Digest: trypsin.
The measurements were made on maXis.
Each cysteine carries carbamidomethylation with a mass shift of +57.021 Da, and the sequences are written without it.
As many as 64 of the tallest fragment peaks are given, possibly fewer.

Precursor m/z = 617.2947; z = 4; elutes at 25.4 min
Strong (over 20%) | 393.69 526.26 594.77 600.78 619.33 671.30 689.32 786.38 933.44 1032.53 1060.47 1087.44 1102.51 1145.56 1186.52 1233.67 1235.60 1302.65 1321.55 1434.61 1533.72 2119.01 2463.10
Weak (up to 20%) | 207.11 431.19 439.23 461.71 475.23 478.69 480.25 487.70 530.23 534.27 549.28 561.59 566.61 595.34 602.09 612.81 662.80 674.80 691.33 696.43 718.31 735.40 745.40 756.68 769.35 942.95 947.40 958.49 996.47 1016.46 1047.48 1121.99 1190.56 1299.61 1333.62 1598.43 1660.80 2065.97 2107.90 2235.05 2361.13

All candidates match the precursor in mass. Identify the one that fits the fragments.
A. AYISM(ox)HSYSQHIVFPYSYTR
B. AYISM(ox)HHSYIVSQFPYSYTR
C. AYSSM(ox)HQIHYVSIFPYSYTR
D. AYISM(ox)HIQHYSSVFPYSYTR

AYISM(ox)HSYSQHIVFPYSYTR, candidate A. The matched b and y ions number 13 for A, 10 for B, 9 for C and 11 for D.

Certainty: very high
Fragment annotation: 439.23 [y3]; 526.26 [y4]; 689.32 [y5]; 786.38 [y6]; 393.69 [y6++]; 933.44 [y7]; 1032.53 [y8]; 1660.80 [y13]; 942.95 [y15++]; 1016.46 [y16++]; 2119.01 [y17]; 1321.55 [b11]; 1533.72 [b13]; 769.35 [y6-NH3]; 207.11 [a2]